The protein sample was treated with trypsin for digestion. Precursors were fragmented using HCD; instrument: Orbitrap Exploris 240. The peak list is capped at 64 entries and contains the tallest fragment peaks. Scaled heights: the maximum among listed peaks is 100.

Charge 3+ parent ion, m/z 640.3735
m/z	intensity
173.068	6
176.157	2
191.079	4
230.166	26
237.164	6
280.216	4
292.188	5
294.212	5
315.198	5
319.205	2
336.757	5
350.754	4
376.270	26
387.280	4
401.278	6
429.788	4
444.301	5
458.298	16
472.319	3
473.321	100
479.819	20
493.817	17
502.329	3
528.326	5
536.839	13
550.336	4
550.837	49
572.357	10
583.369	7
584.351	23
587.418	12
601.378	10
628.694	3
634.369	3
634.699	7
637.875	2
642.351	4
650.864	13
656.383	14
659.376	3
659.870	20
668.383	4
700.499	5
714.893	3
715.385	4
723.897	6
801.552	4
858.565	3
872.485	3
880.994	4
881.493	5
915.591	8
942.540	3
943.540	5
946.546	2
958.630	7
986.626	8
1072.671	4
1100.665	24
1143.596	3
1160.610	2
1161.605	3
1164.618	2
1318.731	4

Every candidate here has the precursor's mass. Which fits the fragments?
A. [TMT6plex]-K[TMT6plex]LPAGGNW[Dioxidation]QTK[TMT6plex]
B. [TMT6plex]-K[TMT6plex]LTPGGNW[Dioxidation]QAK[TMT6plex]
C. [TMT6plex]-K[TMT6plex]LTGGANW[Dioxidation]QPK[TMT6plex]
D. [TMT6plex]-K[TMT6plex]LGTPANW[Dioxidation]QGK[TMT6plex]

Answer C: [TMT6plex]-K[TMT6plex]LTGGANW[Dioxidation]QPK[TMT6plex]. Matched b and y ions stand at 5 for A, 7 for B, 21 for C and 7 for D.

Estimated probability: 0.90
Fragment annotation: y(1)+ = 376.270 | y(2)+ = 473.321 | y(2)++ = 237.164 | y(3)+ = 601.378 | b(1)+ = 587.418 | b(1)++ = 294.212 | b(2)+ = 700.499 | b(2)++ = 350.754 | b(3)+ = 801.552 | b(3)++ = 401.278 | b(4)+ = 858.565 | b(4)++ = 429.788 | b(5)+ = 915.591 | b(5)++ = 458.298 | b(6)+ = 986.626 | b(6)++ = 493.817 | b(7)+ = 1100.665 | b(7)++ = 550.837 | b(8)+ = 1318.731 | b(8)++ = 659.870 | b(9)++ = 723.897 | y(3)-H2O+ = 583.369 | y(3)-NH3+ = 584.351 | b(8)-H2O++ = 650.864 | b(9)-H2O++ = 714.893 | b(9)-NH3++ = 715.385 | a(6)+ = 958.630 | a(7)+ = 1072.671 | precursor-H2O+++ = 634.369 | precursor-NH3+++ = 634.699 | cleaved tag = 230.166